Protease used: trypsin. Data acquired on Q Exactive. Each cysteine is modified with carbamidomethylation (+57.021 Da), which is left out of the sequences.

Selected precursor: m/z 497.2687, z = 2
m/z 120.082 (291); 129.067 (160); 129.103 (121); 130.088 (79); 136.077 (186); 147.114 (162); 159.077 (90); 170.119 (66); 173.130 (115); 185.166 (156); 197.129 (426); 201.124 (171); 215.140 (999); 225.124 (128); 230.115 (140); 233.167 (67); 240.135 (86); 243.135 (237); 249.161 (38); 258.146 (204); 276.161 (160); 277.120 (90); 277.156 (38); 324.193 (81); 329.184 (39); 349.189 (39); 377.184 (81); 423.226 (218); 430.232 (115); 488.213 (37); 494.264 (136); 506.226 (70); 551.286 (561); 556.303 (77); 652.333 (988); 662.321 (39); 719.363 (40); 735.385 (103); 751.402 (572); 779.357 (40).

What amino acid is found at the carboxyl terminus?
K = lysine.

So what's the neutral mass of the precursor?
The neutral mass is 992.523 Da, from (m/z − 1.00728) × 2.

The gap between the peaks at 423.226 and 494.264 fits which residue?
The step is 71.038; alanine (A) has residue mass 71.037 and matches it.

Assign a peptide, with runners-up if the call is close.
EIVTGAFEK
Confidence in the match: 99%

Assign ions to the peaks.
147.114: y1
423.226: y3
494.264: y4
551.286: y5
652.333: y6
751.402: y7
243.135: b2
129.103: y1-H2O
130.088: y1-NH3
258.146: y2-H2O
225.124: b2-H2O
324.193: b3-H2O
215.140: a2
129.067: internal GA
159.077: internal TG
173.130: internal VT-CO
201.124: internal VT
230.115: internal TGA
277.120: internal FE
329.184: internal VTGA
377.184: internal TGAF
120.082: imm(F)

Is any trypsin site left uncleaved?
Count: 0.

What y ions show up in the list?
y1, y3, y4, y5, y6 and y7.

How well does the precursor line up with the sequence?
With a calculated m/z of 497.2662, the error comes to +5.0 ppm.